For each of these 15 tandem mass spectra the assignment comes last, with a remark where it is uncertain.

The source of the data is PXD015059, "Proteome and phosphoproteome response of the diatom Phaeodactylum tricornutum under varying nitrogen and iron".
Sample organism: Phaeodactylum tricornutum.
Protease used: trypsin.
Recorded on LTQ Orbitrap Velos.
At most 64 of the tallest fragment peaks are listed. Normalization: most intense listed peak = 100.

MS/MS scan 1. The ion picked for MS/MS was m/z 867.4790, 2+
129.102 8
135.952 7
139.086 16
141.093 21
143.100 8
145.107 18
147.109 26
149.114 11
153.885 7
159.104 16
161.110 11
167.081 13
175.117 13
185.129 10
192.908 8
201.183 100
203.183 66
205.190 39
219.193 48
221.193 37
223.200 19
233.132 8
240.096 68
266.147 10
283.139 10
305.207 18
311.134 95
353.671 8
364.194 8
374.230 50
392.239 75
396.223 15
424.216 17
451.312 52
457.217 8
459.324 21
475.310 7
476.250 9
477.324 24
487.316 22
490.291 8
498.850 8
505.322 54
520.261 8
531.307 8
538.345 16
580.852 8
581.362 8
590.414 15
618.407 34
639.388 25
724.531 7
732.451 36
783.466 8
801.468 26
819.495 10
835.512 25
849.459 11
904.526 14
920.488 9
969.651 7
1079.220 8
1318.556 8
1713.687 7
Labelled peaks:
- 451.312: y1
- 538.345: y2
- 639.388: y3
- 835.512: y5
- 392.239: b1
- 505.322: b2
- 618.407: b3
- 732.451: b4
- 904.526: y6-98
- 487.316: b2-18
- 801.468: b5-98
- 477.324: a2
- 590.414: a3
- 305.207: intact tag
Ranking:
- [iTRAQ8plex]-SLLNS[Phospho]PVTSK[iTRAQ8plex] - confident
Mods: an iTRAQ 8-plex tag on the N-terminus, phosphorylation on S5 and an iTRAQ 8-plex tag on K10; Monoisotopic mass: 1732.9586 Da; Organism: Phaeodactylum tricornutum

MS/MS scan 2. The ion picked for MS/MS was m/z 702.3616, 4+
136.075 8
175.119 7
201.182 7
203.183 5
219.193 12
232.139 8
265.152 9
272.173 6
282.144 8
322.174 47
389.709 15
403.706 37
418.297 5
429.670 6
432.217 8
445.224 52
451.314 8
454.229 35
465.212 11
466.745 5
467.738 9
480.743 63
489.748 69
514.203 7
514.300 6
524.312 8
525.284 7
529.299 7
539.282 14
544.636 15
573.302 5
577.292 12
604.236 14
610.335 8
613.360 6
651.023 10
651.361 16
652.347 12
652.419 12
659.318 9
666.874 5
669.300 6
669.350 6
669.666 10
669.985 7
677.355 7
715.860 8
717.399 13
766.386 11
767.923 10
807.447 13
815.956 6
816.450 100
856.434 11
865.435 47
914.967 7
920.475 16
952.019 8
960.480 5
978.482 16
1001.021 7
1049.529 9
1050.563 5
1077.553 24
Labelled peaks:
- 175.119: y1
- 232.139: y2
- 573.302: y7^2
- 659.318: y9^2
- 715.860: y10^2
- 766.386: y11^2
- 865.435: y13^2
- 577.292: y13^3
- 914.967: y14^2
- 1001.021: y16^2
- 529.299: b2
- 265.152: b2^2
- 322.174: b3^2
- 403.706: b4^2
- 454.229: b5^2
- 978.482: b6
- 489.748: b6^2
- 1077.553: b7
- 539.282: b7^2
- 524.312: y7-98^2
- 610.335: y9-98^2
- 666.874: y10-98^2
- 717.399: y11-98^2
- 767.923: y12-98^2
- 816.450: y13-98^2
- 856.434: y13-18^2
- 952.019: y16-98^2
- 445.224: b5-18^2
- 960.480: b6-18
- 480.743: b6-18^2
- 136.075: Imm-Y
Ranking:
- [iTRAQ8plex]-SHNYTAVPTTIGDS[Phospho]NSK[iTRAQ8plex]LGR - possible
- [iTRAQ8plex]-SHNYTAVPTTIGDSNS[Phospho]K[iTRAQ8plex]LGR - possible
Localization is not certain.
Organism: Phaeodactylum tricornutum

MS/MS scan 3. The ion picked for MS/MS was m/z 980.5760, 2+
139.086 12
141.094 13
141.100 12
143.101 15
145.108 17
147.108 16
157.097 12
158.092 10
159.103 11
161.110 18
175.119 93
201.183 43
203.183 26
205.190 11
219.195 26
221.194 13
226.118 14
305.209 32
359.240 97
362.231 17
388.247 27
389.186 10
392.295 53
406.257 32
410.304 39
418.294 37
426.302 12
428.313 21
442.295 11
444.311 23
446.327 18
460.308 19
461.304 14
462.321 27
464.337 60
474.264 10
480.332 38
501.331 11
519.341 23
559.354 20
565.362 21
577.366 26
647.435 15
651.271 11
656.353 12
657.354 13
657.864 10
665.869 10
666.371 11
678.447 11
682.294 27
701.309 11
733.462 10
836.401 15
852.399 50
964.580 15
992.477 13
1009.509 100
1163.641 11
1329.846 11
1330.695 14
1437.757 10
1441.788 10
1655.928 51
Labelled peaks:
- 175.119: y1
- 359.240: y3
- 474.264: y4
- 1009.509: y8
- 1441.788: y9
- 406.257: b1
- 519.341: b2
- 158.092: y1-17
- 992.477: y8-17
- 501.331: b2-18
- 1655.928: b9-17
- 651.271: int. PQYFD
- 305.209: intact tag
Ranking:
- [iTRAQ8plex]-TLK[iTRAQ8plex]PQYFDALR - confident
Mods: an iTRAQ 8-plex tag on the N-terminus and an iTRAQ 8-plex tag on K3; Monoisotopic mass: 1959.1403 Da; Organism: Phaeodactylum tricornutum

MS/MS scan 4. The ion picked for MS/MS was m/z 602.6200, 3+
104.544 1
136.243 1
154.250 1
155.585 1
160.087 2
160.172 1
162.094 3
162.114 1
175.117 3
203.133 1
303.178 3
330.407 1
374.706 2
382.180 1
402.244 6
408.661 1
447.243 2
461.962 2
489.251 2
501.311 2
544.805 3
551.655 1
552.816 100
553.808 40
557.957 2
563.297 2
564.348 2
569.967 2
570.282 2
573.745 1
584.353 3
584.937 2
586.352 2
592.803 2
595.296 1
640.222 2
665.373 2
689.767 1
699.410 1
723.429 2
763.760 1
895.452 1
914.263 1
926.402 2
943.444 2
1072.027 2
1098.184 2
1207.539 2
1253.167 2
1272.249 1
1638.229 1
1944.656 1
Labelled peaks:
- 175.117: y1
- 303.178: y2
- 402.244: y3
- 501.311: y4
- 665.373: b4
- 584.353: y5-18
- 943.444: y8-17
- 569.967: parent-98^3
Ranking:
- [iTRAQ8plex]-TGTTT[Phospho]NDETVVQR - likely
- [iTRAQ8plex]-TGTTTNDET[Phospho]VVQR - unlikely
Localization is not certain.
Organism: Phaeodactylum tricornutum

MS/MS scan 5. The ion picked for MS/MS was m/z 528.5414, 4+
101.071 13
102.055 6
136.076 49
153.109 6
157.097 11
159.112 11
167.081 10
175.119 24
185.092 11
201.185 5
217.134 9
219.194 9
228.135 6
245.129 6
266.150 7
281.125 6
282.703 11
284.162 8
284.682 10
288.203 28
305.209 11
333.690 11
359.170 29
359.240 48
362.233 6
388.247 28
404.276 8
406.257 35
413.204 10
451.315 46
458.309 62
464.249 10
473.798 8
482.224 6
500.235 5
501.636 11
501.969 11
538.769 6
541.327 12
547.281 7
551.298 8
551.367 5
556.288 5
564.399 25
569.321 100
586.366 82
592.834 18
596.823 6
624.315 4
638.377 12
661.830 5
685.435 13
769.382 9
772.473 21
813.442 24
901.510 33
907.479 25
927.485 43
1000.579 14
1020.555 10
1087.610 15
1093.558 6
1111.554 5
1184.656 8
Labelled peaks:
- 175.119: y1
- 288.203: y2
- 359.240: y3
- 458.309: y4
- 586.366: y5
- 685.435: y6
- 772.473: y7
- 901.510: y8
- 1000.579: y9
- 1087.610: y10
- 1184.656: y11
- 592.834: y11^2
- 406.257: b1
- 569.321: b2
- 813.442: b4
- 927.485: b5
- 1093.558: b7-18
- 541.327: a2
- 638.377: a3
- 157.097: int. PS-28
- 167.081: int. PS-18
- 185.092: int. PS
- 217.134: int. PF-28
- 228.135: int. VQ
- 245.129: int. PF
- 266.150: int. PSV-18
- 284.162: int. PSV
- 359.170: int. PFN
- 413.204: int. PSVE
- 500.235: int. PSVES
- 101.071: Imm-Q
- 102.055: Imm-E
- 136.076: Imm-Y
Ranking:
- [iTRAQ8plex]-TYPFNPSVESVQVALR - confident
Mods: an iTRAQ 8-plex tag on the N-terminus; Monoisotopic mass: 2110.1366 Da; Organism: Phaeodactylum tricornutum

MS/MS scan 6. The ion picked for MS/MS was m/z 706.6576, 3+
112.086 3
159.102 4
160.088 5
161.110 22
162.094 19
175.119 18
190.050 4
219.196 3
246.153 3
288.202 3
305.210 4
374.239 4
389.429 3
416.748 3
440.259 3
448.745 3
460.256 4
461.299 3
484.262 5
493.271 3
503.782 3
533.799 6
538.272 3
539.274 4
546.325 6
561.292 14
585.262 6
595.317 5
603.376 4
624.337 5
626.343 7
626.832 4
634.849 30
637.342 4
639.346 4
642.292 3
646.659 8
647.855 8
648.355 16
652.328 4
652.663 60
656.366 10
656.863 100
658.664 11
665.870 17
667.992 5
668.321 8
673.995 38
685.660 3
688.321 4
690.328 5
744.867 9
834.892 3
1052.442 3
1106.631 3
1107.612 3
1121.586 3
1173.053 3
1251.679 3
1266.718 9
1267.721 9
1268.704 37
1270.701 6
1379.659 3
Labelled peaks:
- 175.119: y1
- 288.202: y2
- 416.748: b5^2
- 460.256: b6^2
- 503.782: b7^2
- 1121.586: b8
- 561.292: b8^2
- 1379.659: b10
- 690.328: b10^2
- 673.995: parent-98^3
- 112.086: Imm-R-17
- 305.210: intact tag
Ranking:
- [iTRAQ8plex]-RSNIGSSDEEHM[Oxidation]S[Phospho]LR - probable
Mods: an iTRAQ 8-plex tag on the N-terminus, oxidation on M12 and phosphorylation on S13; Monoisotopic mass: 2116.9516 Da; Organism: Phaeodactylum tricornutum

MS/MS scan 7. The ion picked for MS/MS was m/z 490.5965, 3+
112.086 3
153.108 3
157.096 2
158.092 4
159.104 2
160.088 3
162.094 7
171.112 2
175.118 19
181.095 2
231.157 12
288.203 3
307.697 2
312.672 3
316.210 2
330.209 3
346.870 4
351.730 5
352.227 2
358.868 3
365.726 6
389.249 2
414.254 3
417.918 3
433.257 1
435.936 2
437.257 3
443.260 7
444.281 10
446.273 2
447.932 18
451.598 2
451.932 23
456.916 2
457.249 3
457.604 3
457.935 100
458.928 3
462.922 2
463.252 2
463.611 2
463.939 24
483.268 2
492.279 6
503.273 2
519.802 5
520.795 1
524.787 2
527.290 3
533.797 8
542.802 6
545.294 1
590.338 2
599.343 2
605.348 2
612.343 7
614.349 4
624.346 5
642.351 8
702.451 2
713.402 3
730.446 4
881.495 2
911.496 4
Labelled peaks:
- 175.118: y1
- 288.203: y2
- 389.249: y3
- 231.157: b1^2
- 330.209: b3^2
- 730.446: b4
- 365.726: b4^2
- 414.254: b5^2
- 158.092: y1-17
- 642.351: y6-98
- 911.496: y9-98
- 492.279: b7-98^2
- 542.802: b8-98^2
- 599.343: b9-98^2
- 702.451: a4
- 457.935: parent-98^3
- 112.086: Imm-R-17
Ranking:
- [iTRAQ8plex]-RPTAPSS[Phospho]TIR - possible
- [iTRAQ8plex]-RPTAPS[Phospho]STIR - unlikely
Localization is not certain.
Organism: Phaeodactylum tricornutum

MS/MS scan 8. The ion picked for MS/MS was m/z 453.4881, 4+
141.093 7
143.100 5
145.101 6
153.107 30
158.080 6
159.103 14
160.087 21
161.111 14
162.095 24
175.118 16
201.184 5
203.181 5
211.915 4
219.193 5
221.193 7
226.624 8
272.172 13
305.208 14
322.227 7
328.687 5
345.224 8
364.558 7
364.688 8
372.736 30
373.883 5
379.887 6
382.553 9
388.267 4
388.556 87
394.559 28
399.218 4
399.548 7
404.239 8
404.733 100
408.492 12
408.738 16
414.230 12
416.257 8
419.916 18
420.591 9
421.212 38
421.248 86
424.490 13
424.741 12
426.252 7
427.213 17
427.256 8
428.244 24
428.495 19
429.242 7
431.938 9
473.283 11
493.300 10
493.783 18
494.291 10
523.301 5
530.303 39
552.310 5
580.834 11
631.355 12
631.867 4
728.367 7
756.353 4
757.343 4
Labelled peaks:
- 175.118: y1
- 345.224: y3
- 416.257: y4
- 473.283: y5
- 530.303: y6
- 493.300: b3^2
- 728.367: y8-98
- 364.688: y8-98^2
- 580.834: y9-98^2
- 631.355: y10-98^2
Ranking:
- [iTRAQ8plex]-M[Oxidation]TK[iTRAQ8plex]S[Phospho]EGGAAVR - probable
Mods: an iTRAQ 8-plex tag on the N-terminus, oxidation on M1, an iTRAQ 8-plex tag on K3 and phosphorylation on S4; Monoisotopic mass: 1809.9270 Da

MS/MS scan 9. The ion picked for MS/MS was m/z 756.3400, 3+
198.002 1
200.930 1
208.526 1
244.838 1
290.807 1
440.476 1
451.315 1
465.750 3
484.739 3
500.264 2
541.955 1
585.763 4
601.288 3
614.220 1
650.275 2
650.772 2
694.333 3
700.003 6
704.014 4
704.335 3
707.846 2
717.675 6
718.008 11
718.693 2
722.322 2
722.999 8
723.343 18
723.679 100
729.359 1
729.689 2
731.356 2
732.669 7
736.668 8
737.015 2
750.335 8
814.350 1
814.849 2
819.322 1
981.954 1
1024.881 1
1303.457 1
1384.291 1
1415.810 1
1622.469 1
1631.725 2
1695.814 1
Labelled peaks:
- 465.750: y8^2
- 650.275: y11^2
- 814.350: y14^2
- 484.739: b6^2
- 585.763: b8^2
- 601.288: y11-98^2
- 723.679: parent-98^3
- 750.335: parent-18^3
- 650.772: y11^2 iso1
- 814.849: y14^2 iso1
Ranking:
- [iTRAQ8plex]-YGDRGDSDS[Phospho]ERLGGGWR - probable
Mods: an iTRAQ 8-plex tag on the N-terminus and phosphorylation on S9; Monoisotopic mass: 2266.0071 Da; Organism: Phaeodactylum tricornutum

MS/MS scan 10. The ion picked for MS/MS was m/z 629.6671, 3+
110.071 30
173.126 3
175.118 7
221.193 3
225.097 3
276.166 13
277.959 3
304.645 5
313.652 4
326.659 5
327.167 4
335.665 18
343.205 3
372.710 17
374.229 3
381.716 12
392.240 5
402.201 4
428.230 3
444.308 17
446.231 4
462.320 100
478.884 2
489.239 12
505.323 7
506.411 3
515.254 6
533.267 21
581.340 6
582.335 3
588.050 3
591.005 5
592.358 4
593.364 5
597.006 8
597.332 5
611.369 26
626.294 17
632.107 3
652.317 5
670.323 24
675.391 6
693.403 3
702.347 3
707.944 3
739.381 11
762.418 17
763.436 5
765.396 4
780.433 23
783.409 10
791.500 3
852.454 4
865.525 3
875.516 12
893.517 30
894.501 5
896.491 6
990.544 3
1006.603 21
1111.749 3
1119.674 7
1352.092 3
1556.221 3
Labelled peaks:
- 175.118: y1
- 276.166: y2
- 392.240: b1
- 505.323: b2
- 592.358: b3
- 693.403: b4
- 780.433: b5
- 893.517: b6
- 1006.603: b7
- 1119.674: b8
- 446.231: y4-98
- 533.267: y5-98
- 670.323: y6-98
- 335.665: y6-98^2
- 783.409: y7-98
- 896.491: y8-98
- 739.381: y13-18^2
- 675.391: b4-18
- 762.418: b5-18
- 875.516: b6-18
- 865.525: a6
- 597.006: parent-98^3
- 225.097: int. HS
- 110.071: Imm-H
Ranking:
- [iTRAQ8plex]-SLSTSLLLHSTS[Phospho]TR - likely
- [iTRAQ8plex]-SLSTSLLLHS[Phospho]TSTR - unlikely
- [iTRAQ8plex]-SLSTSLLLHST[Phospho]STR - unlikely
Localization is not certain.
Organism: Phaeodactylum tricornutum

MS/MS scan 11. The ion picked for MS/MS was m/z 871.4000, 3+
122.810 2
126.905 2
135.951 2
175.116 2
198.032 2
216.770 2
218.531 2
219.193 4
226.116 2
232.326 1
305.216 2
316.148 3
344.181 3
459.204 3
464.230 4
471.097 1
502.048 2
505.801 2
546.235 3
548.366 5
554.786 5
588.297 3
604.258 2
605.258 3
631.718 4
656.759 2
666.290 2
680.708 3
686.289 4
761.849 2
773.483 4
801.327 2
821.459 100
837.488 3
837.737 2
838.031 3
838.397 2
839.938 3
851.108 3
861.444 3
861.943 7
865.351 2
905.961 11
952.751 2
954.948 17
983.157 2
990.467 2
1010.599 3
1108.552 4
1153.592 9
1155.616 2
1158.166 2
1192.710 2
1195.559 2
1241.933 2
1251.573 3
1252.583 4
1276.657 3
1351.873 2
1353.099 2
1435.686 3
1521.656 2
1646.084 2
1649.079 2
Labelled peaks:
- 548.366: y2
- 773.483: y4
- 1108.552: y7
- 554.786: y7^2
- 954.948: y16^2
- 990.467: y17^2
- 344.181: b3
- 459.204: b4
- 546.235: b5
- 1010.599: y7-98
- 505.801: y7-98^2
- 905.961: y16-98^2
- 686.289: b7-18
- 316.148: int. SID
Ranking:
- [Acetyl]-TSIDSSAPASSGTDANPAS[Phospho]PQPK[iTRAQ8plex] - probable
Mods: acetylation on the N-terminus, phosphorylation on S19 and an iTRAQ 8-plex tag on K23; Monoisotopic mass: 2611.1957 Da; Organism: Phaeodactylum tricornutum

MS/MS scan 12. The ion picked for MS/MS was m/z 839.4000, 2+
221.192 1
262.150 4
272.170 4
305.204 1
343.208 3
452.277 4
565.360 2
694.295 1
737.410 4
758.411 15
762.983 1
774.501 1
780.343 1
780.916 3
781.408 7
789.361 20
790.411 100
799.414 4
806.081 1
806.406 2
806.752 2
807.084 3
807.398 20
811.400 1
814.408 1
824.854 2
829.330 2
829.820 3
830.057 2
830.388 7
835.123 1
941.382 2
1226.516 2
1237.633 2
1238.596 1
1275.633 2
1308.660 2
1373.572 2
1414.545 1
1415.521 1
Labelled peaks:
- 272.170: y2
- 343.208: y3
- 941.382: y8
- 1226.516: y11
- 452.277: b1
- 565.360: b2
- 737.410: b4
- 1308.660: b10-98
- 790.411: parent-98^2
- 807.398: parent-64^2
- 830.388: parent-18^2
Ranking:
- [iTRAQ8plex]-FLGDAM[Oxidation]VNS[Phospho]APR - probable
Mods: an iTRAQ 8-plex tag on the N-terminus, oxidation on M6 and phosphorylation on S9; Monoisotopic mass: 1676.7900 Da; Organism: Phaeodactylum tricornutum

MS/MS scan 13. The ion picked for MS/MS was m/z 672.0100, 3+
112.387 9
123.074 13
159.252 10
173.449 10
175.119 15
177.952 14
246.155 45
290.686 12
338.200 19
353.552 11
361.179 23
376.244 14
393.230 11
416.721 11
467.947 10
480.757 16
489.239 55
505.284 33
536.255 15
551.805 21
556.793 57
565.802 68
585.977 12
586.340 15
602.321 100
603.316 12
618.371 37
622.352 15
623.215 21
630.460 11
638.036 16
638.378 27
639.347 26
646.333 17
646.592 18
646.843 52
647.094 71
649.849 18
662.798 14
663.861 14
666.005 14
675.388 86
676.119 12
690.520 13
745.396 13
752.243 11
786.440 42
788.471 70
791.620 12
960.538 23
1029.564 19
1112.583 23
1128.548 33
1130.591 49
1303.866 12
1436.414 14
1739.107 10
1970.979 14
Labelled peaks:
- 175.119: y1
- 246.155: y2
- 361.179: y3
- 489.239: y4
- 602.321: y5
- 786.440: y7
- 376.244: b1
- 505.284: b2
- 618.371: b3
- 675.388: b4
- 788.471: b5
- 960.538: b7
- 1128.548: y11-98
- 649.849: y13-98^2
- 1029.564: b8-98
- 1130.591: b9-98
- 639.347: parent-98^3
- 666.005: parent-18^3
Ranking:
- [iTRAQ8plex]-AELGLGDS[Phospho]TLALQDAR - likely
- [iTRAQ8plex]-AELGLGDST[Phospho]LALQDAR - unlikely
Localization is not certain.
Organism: Phaeodactylum tricornutum

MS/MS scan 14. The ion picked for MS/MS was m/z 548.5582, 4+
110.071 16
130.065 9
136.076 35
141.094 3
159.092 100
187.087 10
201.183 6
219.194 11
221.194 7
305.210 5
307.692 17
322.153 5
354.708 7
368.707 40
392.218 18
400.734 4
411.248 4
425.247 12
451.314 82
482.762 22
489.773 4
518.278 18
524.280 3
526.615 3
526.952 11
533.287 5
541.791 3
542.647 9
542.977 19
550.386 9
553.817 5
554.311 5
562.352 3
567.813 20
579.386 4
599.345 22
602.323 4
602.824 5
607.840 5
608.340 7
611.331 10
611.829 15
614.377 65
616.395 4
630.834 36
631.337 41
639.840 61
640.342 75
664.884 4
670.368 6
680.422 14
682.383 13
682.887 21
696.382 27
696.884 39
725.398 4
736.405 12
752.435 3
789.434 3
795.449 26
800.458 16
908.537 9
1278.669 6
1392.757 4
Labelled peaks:
- 451.314: y1
- 614.377: y2
- 307.692: y2^2
- 800.458: y3
- 400.734: y3^2
- 489.773: b6^2
- 518.278: b7^2
- 567.813: b8^2
- 611.331: b9^2
- 1278.669: b10
- 639.840: b10^2
- 696.382: b11^2
- 789.434: b12^2
- 392.218: y3-17^2
- 602.323: b9-18^2
- 602.824: b9-17^2
- 630.834: b10-18^2
- 631.337: b10-17^2
- 136.076: Imm-Y
- 159.092: Imm-W
- 305.210: intact tag
- 611.829: b9^2 iso1
- 640.342: b10^2 iso1
- 696.884: b11^2 iso1
Ranking:
- [iTRAQ8plex]-RVAM[Oxidation]EAGVSGLWYK[iTRAQ8plex] - confident
Mods: an iTRAQ 8-plex tag on the N-terminus, oxidation on M4 and an iTRAQ 8-plex tag on K14; Monoisotopic mass: 2190.2081 Da; Organism: Phaeodactylum tricornutum

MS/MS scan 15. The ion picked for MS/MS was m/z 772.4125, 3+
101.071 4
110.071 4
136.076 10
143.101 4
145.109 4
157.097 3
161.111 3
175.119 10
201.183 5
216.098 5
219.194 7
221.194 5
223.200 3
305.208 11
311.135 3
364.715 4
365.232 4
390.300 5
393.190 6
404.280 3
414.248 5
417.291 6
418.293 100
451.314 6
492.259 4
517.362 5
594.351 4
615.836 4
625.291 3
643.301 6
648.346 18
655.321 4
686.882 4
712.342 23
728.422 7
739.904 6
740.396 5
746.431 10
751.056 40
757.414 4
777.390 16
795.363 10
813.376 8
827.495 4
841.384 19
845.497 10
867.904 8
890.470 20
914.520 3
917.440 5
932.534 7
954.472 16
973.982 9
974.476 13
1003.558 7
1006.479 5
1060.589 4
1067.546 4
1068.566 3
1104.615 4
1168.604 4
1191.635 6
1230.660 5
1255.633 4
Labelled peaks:
- 175.119: y1
- 393.190: y3
- 492.259: y4
- 655.321: y5
- 712.342: y6
- 841.384: y7
- 954.472: y8
- 1067.546: y9
- 1168.604: y10
- 1255.633: y11
- 418.293: b1
- 746.431: b5
- 845.497: b6
- 932.534: b7
- 1060.589: b8
- 648.346: y6-64
- 777.390: y7-64
- 890.470: y8-64
- 1003.558: y9-64
- 1191.635: y11-64
- 728.422: b5-18
- 827.495: b6-18
- 914.520: b7-18
- 1230.660: b10-18
- 390.300: a1
- 216.098: int. SQ
- 101.071: Imm-Q
- 136.076: Imm-Y
Ranking:
- [iTRAQ8plex]-IPGSSVSQSTLLEGYVAM[Oxidation]R - confident
Mods: an iTRAQ 8-plex tag on the N-terminus and oxidation on M18; Monoisotopic mass: 2314.2146 Da; Organism: Phaeodactylum tricornutum